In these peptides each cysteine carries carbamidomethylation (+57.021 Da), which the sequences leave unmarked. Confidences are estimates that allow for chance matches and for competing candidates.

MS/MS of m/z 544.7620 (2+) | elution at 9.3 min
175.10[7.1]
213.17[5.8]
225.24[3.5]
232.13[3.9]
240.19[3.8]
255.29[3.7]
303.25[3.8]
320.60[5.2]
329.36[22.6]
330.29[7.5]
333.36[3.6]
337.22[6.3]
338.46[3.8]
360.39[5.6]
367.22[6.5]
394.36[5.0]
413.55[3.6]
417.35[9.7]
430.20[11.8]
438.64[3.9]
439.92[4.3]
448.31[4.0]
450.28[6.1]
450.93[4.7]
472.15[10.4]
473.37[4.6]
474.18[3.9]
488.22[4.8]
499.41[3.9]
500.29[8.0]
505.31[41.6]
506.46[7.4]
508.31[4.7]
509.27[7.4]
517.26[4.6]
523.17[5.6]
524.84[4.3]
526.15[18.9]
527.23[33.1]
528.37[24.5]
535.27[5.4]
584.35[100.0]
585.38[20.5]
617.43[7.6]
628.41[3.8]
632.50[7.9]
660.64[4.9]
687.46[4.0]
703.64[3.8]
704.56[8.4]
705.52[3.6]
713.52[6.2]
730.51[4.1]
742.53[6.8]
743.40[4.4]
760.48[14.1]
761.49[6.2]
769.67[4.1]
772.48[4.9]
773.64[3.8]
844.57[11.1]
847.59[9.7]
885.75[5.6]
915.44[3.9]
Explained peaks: 584.35 y6; 505.31 b5; 329.36 y3; 760.48 b8; 430.20 y4; 506.46 b5 iso1; 175.10 y1; 742.53 b8-18; 761.49 b8 iso1; 488.22 b5-17; 232.13 y2
Interpretation: GDFGQPGTPGR - firm, 99%
Bonds covered: 5 of 10
Protein match: Collagen IV NC1 domain-containing protein (A0A8R2LTC3)
Location: 665-675
Order taken from the database: G1-Q5, P6-G7

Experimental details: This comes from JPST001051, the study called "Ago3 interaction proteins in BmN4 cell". Sample organism: Bombyx mori. Proteins were digested with trypsin. Spectra were recorded on LTQ Orbitrap Velos using CID fragmentation. The fragment scans are low resolution (about ±0.5 m/z).